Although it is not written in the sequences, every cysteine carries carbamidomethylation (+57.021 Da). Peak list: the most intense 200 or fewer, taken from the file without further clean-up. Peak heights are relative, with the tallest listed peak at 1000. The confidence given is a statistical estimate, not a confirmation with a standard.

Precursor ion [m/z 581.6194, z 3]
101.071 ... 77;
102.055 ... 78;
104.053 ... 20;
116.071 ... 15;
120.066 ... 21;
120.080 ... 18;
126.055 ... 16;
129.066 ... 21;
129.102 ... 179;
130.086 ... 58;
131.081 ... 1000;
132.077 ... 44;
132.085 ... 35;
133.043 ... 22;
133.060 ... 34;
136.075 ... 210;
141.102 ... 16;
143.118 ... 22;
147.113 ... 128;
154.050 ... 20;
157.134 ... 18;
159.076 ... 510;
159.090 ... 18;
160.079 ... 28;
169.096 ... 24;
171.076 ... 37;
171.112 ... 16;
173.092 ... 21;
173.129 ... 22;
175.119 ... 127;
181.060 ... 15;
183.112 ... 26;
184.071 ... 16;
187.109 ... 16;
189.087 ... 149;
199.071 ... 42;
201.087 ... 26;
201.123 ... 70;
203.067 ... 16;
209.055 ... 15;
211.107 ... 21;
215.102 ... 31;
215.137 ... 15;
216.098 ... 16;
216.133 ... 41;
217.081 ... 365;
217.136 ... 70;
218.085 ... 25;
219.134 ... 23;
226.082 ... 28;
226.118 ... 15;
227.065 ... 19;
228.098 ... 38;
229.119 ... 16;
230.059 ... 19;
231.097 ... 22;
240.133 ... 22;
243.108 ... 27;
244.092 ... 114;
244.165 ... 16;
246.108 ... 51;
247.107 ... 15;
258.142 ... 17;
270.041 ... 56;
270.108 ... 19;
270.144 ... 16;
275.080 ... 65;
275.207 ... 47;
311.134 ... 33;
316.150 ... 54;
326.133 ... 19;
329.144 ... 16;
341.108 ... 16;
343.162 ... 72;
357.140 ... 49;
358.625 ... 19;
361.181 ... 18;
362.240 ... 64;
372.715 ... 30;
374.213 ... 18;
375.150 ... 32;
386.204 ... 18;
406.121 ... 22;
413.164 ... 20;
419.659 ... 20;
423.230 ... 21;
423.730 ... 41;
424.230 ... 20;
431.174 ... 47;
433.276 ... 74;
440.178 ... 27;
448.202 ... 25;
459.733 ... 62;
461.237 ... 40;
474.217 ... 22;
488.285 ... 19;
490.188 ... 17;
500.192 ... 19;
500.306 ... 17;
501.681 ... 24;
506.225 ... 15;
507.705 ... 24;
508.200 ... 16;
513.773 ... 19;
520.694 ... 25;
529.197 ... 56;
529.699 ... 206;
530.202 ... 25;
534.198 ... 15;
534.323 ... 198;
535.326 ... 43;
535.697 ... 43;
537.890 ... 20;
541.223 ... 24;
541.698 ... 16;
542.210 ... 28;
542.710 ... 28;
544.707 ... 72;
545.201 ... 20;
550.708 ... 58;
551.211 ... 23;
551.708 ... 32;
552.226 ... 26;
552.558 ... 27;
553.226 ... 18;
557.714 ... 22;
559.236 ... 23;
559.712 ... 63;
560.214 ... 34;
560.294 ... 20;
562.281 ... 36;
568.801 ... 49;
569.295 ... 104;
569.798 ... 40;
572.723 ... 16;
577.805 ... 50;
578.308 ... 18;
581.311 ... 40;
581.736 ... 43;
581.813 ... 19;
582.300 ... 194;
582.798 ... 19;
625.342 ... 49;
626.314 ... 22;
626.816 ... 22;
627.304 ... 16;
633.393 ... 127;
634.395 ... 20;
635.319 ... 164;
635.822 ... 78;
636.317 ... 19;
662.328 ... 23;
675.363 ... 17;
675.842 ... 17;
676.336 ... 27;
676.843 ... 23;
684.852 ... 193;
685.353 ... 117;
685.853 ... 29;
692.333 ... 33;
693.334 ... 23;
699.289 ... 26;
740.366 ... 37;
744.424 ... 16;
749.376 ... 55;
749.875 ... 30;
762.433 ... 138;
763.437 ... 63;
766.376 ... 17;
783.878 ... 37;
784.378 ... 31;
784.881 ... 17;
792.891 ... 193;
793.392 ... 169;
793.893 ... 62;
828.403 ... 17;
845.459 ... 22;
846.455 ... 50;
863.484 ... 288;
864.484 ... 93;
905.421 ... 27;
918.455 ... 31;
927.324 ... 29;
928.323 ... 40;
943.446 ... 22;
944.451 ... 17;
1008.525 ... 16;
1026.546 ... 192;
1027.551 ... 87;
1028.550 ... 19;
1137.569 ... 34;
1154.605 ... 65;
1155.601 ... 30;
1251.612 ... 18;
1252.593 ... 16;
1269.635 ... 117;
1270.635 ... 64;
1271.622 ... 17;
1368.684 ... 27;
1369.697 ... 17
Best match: SASEVDQYTEVTASKK - almost certain, 99%
Theoretical neutral mass: 1741.8370 Da
Share of listed intensity explained: 69%
Protein match: t-SNARE coiled-coil homology domain-containing protein (AXG93_3437s1120, A0A176W087)
Organism: Marchantia polymorpha
Observed mass: 1741.836 Da
Annotation: 131.081 (a2), 159.076 (b2), 217.081 (internal SE), 863.484 (y8), 136.075 (immonium Y), 534.323 (y5), 792.891 (y14^2+), 684.852 (y12^2+), 1026.546 (y9), 129.102 (y1-18), 793.392 (y14^2+ iso1), 635.319 (y11^2+), 189.087 (internal SE-28), 762.433 (y7), 147.113 (y1), 633.393 (y6), 1269.635 (y11), 685.353 (y12^2+ iso1), 244.092 (internal DQ), 569.295 (y10-17^2+), 864.484 (y8 iso1), 1027.551 (y9 iso1), 635.822 (y11^2+ iso1), 102.055 (immonium E), 101.071 (immonium Q), 433.276 (y4), 343.162 (internal VDQ), 201.123 (internal VT), 1154.605 (y10), 1270.635 (y11 iso1), 362.240 (y3), 763.437 (y7 iso1), 793.893 (y14^2+ iso2), 130.086 (y1-17), 749.376 (y13^2+), 316.150 (internal SEV), 246.108 (b3), 577.805 (y10^2+), 846.455 (y8-17), 357.140 (b4-18), 568.801 (y10-18^2+), 431.174 (internal SEVD), 275.207 (y2), 535.326 (y5 iso1), 199.071 (internal SE-18), 216.133 (internal SK), 423.730 (y8-17^2+), 569.798 (y10-17^2+ iso1), 228.098 (b3-18), 740.366 (y13-18^2+), 783.878 (y14-18^2+), 132.085 (a2 iso1), 1137.569 (y10-17), 375.150 (b4), 784.378 (y14-18^2+ iso1), 215.102 (internal VD), 1155.601 (y10 iso1), 372.715 (y7-18^2+), 749.875 (y13^2+ iso1), 685.853 (y12^2+ iso2), 160.079 (b2 iso1), 676.336 (y12-17^2+), 699.289 (b7-18), 183.112 (internal VT-18), 218.085 (internal SE iso1), 676.843 (y12-17^2+ iso1), 474.217 (b5), 626.314 (y11-18^2+), 626.816 (y11-18^2+ iso1), 173.129 (internal VT-28), 231.097 (internal TE), 211.107 (internal EV-18), 173.092 (internal TA), 424.230 (y8-17^2+ iso1), 634.395 (y6 iso1), 513.773 (y9^2+), 1028.550 (y9 iso2), 578.308 (y10^2+ iso1), 1251.612 (y11-18), 784.881 (y14-18^2+ iso2), 675.842 (y12-18^2+), 828.403 (y15^2+), 1252.593 (y11-17), 187.109 (internal VD-28), 1008.525 (y9-18), 216.098 (internal DQ-28), 508.200 (internal DQYT), 229.119 (internal EV), 744.424 (y7-18), 506.225 (internal VDQY)

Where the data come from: The specimen is from Marchantia polymorpha. Sample details: run type: fraction series; material: thallus with rhizoids; pooled conditions: Tak-1, Tak-2, Mpfer-1, Mpmri-1; extract: strong cation exchange fractionation; fraction: SCX fraction 5. Digestion was done with trypsin. Note that the data were acquired on Q Exactive Plus with HCD fragmentation.